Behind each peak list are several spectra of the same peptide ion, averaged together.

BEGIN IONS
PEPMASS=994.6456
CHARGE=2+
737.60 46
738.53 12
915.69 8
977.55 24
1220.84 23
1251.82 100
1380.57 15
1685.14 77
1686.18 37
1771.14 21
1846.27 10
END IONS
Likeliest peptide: [iTRAQ8plex]-K[iTRAQ8plex]ATLVVGNVLPLR [60%]; or another sequence or form [40%]
Identified fragments: b1 737.60, b1 13C 738.53, b6 1220.84, y12 1251.82

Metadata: The sample comes from Arabidopsis thaliana. Fragment ions were generated by CID. Low-resolution MS/MS; allow 0.5 m/z on fragment masses.